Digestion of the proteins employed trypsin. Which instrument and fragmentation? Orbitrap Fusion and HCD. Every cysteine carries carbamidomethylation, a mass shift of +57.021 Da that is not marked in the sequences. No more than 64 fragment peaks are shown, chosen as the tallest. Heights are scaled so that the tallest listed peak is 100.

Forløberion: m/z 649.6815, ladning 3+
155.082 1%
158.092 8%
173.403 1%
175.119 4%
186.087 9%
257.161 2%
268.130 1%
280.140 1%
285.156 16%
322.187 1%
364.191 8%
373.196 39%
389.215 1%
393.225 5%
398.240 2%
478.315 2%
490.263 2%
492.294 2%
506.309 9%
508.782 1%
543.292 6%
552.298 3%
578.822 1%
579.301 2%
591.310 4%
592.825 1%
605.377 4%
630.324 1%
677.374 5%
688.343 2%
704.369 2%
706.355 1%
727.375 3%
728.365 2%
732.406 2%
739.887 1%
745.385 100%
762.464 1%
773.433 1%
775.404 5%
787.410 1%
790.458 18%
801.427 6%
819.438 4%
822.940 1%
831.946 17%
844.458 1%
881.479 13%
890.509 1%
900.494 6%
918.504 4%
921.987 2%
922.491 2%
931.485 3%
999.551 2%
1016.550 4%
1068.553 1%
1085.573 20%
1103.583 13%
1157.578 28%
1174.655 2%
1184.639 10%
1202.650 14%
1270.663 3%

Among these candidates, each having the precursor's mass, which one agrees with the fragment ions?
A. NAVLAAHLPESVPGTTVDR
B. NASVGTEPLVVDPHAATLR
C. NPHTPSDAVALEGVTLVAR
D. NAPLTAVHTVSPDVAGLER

A. A count of matched b and y ions gives 25 for A, 4 for B, 1 for C and 3 for D.

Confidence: 99%
Ion assignments:
  155.082 PG internal
  158.092 a2
  175.119 y1
  186.087 b2
  257.161 a3
  268.130 b3-NH3
  280.140 AAH internal
  285.156 b3
  322.187 AHL internal
  364.191 y7-H2O^2
  373.196 y7^2
  389.215 y3
  393.225 LAAH internal
  398.240 b4
  490.263 y4
  508.782 b10^2
  543.292 b11-H2O^2
  552.298 b11^2
  591.310 y5
  592.825 b12-H2O^2
  630.324 y6-H2O
  677.374 b7
  704.369 y13^2
  727.375 y7-H2O
  728.365 y7-NH3
  739.887 y14^2
  745.385 y7
  762.464 a8
  773.433 b8-NH3
  775.404 y15^2
  790.458 b8
  822.940 y16-H2O^2
  831.946 y16^2
  844.458 y8
  881.479 y17^2
  931.485 y9
  1016.550 b10
  1085.573 b11-H2O
  1103.583 b11
  1157.578 y11
  1174.655 a12
  1184.639 b12-H2O
  1202.650 b12
  1270.663 y12